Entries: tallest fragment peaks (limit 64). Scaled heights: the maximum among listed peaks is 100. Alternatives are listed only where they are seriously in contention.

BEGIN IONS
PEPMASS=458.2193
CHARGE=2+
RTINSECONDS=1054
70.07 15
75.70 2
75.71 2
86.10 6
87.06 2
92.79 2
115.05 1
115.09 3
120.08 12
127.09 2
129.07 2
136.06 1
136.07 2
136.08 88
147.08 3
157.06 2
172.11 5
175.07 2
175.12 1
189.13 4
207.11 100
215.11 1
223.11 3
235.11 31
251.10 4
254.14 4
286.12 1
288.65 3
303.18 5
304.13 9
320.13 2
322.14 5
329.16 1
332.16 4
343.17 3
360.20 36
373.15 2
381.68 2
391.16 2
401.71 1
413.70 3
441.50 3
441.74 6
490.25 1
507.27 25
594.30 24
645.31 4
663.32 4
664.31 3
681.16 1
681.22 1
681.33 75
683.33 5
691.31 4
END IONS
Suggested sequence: AYSSFGGGR[Methyl]
ID confidence: near certain, 99%
Could also be: -
Modified residues: methylation on R9
Molecular formula: C40H58N12O13
Precursor error: -0.6 ppm
From protein: Eukaryotic translation initiation factor 4H (EIF4H, Q15056)
Position in protein: 11-19
Protein's organism: Homo sapiens
Observed mass: 914.424 Da
Labelled peaks:
m/z 87.06: internal-GG-CO
m/z 115.05: internal-GG
m/z 120.08: imm F
m/z 136.08: imm Y
m/z 147.08: internal-SS-CO
m/z 157.06: internal-SS-H2O
m/z 172.11: y_1-NH3+
m/z 175.07: internal-SS
m/z 189.13: y_1+
m/z 207.11: a_2+
m/z 223.11: internal-YS-CO
m/z 235.11: b_2+
m/z 251.10: internal-YS
m/z 254.14: y_5++
m/z 288.65: y_6-H2O++
m/z 303.18: y_3+
m/z 304.13: b_3-H2O+
m/z 322.14: b_3+
m/z 332.16: y_7-H2O++
m/z 343.17: y_4-NH3+
m/z 360.20: y_4+
m/z 391.16: b_4-H2O+
m/z 413.70: y_8-H2O++
m/z 490.25: y_5-NH3+
m/z 507.27: y_5+
m/z 594.30: y_6+
m/z 663.32: y_7-H2O+
m/z 664.31: y_7-NH3+
m/z 681.33: y_7+

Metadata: The sample is from Homo sapiens. Urea lysis, reduction, alkylation, trypsin digestion, C18 desalting; immunoaffinity enrichment (MethylScan) with mono-methyl, asymmetric and symmetric dimethyl arginine motif antibodies; STAGE tip cleanup, secondary trypsin digest; label-free LC-MS/MS on Orbitrap Fusion Lumos. The digest was prepared with trypsin. The fragments were produced by HCD.